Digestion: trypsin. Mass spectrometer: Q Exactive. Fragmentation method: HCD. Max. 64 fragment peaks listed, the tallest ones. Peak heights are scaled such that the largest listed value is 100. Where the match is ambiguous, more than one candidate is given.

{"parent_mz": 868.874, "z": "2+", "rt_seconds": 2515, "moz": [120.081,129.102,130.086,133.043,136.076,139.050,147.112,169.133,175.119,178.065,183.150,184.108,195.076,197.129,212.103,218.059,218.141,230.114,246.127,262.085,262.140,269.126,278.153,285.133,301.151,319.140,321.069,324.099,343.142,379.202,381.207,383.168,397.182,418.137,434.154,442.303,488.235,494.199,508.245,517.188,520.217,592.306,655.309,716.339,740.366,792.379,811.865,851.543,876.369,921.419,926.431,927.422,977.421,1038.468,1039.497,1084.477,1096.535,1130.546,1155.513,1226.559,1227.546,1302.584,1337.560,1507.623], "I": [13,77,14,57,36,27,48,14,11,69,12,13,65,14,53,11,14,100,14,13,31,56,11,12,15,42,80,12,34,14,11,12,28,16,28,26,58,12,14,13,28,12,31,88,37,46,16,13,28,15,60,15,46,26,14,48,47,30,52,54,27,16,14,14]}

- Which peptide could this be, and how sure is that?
  TQAGC[+57.0215]EITC[+57.0215]PVNSHY (99%)

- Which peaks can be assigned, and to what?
  319.14 -> y2; 520.22 -> y4; 716.34 -> y6; 876.37 -> y7; 977.42 -> y8; 1507.62 -> y13; 230.11 -> b2; 301.15 -> b3; 212.10 -> b2-H2O; 418.14 -> internal AGC[+57.0215]E; 133.04 -> imm(C(cam)); 136.08 -> imm(Y)